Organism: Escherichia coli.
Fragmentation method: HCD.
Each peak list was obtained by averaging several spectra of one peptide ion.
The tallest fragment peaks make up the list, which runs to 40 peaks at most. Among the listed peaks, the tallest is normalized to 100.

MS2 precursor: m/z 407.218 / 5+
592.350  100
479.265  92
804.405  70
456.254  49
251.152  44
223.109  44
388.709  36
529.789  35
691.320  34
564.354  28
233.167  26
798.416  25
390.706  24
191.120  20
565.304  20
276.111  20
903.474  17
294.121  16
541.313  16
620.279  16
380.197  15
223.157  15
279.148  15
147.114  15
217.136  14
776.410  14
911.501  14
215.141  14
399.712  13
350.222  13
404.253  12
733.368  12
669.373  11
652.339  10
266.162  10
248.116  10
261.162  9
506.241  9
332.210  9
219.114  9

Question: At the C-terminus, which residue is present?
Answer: K (lysine).

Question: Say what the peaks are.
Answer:
* 147.11 = y1 +K
* 404.25 = y3 +KE
* 541.31 = y4 +H
* 669.37 = y5 +Q
* 798.42 = y6 +E
* 399.71 = y6^2
* 911.50 = y7 +L
* 456.25 = y7^2
* 529.79 = y8^2 +F
* 565.30 = y9^2 +A
* 620.28 = b5
* 691.32 = b6 +A
* 804.41 = b7 +L
* 903.47 = b8 +V
* 390.71 = y6-18^2
* 776.41 = a7
* 506.24 = int(YRDA)

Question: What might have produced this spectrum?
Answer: ANYRDALVAFLEQHKEK [near certain]